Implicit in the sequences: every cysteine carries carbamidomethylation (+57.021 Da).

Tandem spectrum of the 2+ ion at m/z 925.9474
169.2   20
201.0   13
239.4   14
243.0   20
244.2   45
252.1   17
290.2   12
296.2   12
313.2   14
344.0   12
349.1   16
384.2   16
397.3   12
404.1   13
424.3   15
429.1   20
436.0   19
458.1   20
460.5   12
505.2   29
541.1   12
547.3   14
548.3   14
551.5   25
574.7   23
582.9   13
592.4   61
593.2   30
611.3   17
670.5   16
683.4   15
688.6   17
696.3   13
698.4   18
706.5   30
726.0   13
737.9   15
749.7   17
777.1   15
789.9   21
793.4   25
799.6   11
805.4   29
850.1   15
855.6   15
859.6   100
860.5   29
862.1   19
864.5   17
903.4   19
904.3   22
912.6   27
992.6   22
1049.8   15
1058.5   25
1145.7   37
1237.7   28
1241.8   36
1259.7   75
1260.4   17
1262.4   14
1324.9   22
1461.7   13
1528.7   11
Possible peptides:
- KPPTAN[Ammonia-loss]NSQAPSTNSEPK, 0.60
- KPPTANN[Ammonia-loss]SQAPSTNSEPK, 0.10
These differ only in where the modification sits.
Neutral mass: 1849.880 Da
Assignments (top candidate): 859.6 = y8, 1259.7 = y12, 592.4 = b6, 244.2 = y2, 1145.7 = y11, 706.5 = b7, 593.2 = b6 isotope, 860.5 = y8 isotope, 912.6 = y9-H2O, 1058.5 = y10, 793.4 = b8, 992.6 = b10, 862.1 = y17++, 903.4 = b9-H2O, 424.3 = b4, 1461.7 = b15-NH3, 460.5 = y4, 1528.7 = y15

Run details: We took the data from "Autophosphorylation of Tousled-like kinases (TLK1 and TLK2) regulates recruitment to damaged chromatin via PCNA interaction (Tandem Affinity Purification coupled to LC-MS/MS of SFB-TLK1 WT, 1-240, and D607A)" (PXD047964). The sample analysed here came from Homo sapiens. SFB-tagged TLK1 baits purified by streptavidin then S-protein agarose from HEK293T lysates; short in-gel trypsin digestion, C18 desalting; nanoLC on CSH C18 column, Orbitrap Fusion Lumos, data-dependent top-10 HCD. Sample details: strain: HEK293T; material: cells; treatment: tandem affinity purification with SFB-TLK1 bait; extract: streptavidin and S-protein affinity purified complexes. The sample was digested using trypsin. The data come from Orbitrap Fusion Lumos. Fragments were measured at unit resolution, so match them within 0.5 m/z.